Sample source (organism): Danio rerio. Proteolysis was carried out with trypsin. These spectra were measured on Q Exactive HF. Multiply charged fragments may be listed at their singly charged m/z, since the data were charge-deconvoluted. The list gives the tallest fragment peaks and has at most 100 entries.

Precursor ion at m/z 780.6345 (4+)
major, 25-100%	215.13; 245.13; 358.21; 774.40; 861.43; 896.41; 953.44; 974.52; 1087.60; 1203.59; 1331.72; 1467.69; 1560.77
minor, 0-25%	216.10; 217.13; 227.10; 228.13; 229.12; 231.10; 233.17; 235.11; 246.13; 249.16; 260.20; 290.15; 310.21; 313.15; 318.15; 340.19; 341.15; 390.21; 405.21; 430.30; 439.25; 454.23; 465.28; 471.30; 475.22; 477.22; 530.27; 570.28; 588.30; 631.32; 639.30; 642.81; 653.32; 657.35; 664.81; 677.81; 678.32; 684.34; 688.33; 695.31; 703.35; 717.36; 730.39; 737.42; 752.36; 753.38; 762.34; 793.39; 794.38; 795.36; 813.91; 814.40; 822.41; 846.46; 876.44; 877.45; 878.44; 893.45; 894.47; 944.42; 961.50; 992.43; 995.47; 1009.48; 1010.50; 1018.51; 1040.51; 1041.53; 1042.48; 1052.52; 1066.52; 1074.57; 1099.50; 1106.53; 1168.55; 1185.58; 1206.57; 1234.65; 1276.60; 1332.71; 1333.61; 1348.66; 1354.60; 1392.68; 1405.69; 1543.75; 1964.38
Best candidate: YASIC[Carbamidomethyl]QM[Oxidation]HGIVPIVEPEILPDGDH[Carbamidomethyl]DLK, probability 0.20 / YASIC[Carbamidomethyl]QM[Oxidation]HGIVPIVEPEILPD[Carbamidomethyl]GDHDLK, probability 0.10 / YASIC[Carbamidomethyl]QM[Oxidation]HGIVPIVEPEILPDGD[Carbamidomethyl]HDLK, probability 0.05 / YASIC[Carbamidomethyl]QM[Oxidation]HGIVPIVEPEILPDGDHD[Carbamidomethyl]LK, probability 0.05 / another sequence or form, probability 0.60
Measured neutral mass: 3118.509 Da
Fragment matches (best match):
953.44,y8
1405.69,y12
235.11,b2
1276.60,b11
260.20,y2
1018.51,b18-18^2
678.32,b12-18^2
1040.51,precursor^3
793.39,b14^2
1066.52,y9
684.34,y5
703.35,y12^2
477.22,y8^2